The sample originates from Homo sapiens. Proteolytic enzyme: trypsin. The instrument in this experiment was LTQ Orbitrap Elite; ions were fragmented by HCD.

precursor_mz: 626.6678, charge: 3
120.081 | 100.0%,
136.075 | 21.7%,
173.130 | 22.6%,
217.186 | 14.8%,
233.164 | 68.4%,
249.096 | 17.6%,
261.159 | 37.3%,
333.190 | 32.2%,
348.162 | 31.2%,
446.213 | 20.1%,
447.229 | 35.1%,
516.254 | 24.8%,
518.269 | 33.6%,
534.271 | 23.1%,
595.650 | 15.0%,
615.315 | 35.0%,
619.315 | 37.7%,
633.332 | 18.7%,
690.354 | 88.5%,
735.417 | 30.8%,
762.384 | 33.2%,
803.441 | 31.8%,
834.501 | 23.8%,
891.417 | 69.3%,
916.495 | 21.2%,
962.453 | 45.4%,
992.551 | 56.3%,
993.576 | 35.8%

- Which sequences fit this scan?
  [-17.0265]-QHVVSVEEALLATGQWK
Confidence: 90%
Close rivals: none

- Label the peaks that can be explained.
  b2 (249.096), y2 (333.190), b3 (348.162), b8++ (446.213), b4 (447.229), b5-H2O (516.254), y4 (518.269), b5 (534.271), b6-H2O (615.315), y5 (619.315), b6 (633.332), y6 (690.354), b7 (762.384), y7 (803.441), b8 (891.417), b9 (962.453)

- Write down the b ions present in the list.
  b2, b3, b4, b5, b6, b7, b8 and b9.

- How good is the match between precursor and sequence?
  By calculation the m/z is 626.6634, which means an error of +7.1 ppm.